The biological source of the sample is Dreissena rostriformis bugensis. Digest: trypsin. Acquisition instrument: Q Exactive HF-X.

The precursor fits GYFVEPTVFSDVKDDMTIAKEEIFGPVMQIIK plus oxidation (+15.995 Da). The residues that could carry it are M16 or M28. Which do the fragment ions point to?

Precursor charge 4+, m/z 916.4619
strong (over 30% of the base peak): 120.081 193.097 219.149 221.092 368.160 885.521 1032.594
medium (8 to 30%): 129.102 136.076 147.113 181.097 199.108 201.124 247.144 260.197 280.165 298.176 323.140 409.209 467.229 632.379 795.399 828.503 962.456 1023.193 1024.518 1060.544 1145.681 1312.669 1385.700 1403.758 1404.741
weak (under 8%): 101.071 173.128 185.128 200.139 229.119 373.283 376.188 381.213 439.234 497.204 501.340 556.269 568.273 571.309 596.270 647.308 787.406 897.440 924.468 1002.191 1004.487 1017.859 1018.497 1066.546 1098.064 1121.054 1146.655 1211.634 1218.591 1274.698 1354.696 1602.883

Site assignment: M16 (GYFVEPTVFSDVKDDM(+15.99)TIAKEEIFGPVMQIIK). Checked against y7 at 828.503, y8 at 885.521 and y9 at 1032.594: M16 fits, no fit for M28.

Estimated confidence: almost certain
Peak identities:
m/z 101.071: Imm-Q
m/z 120.081: Imm-F
m/z 129.102: y1-H2O
m/z 136.076: Imm-Y
m/z 147.113: y1
m/z 173.128: TV-CO internal
m/z 181.097: PT-H2O internal
m/z 185.128: IA internal
m/z 193.097: a2
m/z 199.108: PT internal
m/z 200.139: AK internal
m/z 201.124: TV internal
m/z 219.149: FV-CO internal
m/z 221.092: b2
m/z 229.119: VE internal
m/z 247.144: FV internal
m/z 260.197: y2
m/z 280.165: PTV-H2O internal
m/z 298.176: PTV internal
m/z 368.160: b3
m/z 373.283: y3
m/z 376.188: FVE internal
m/z 439.234: a4
m/z 467.229: b4
m/z 501.340: y4
m/z 568.273: a5
m/z 596.270: b5
m/z 632.379: y5
m/z 828.503: y7
m/z 885.521: y8
m/z 1023.193: y27+++
m/z 1032.594: y9
m/z 1145.681: y10
m/z 1385.700: y24++
m/z 1403.758: y12
m/z 1602.883: y14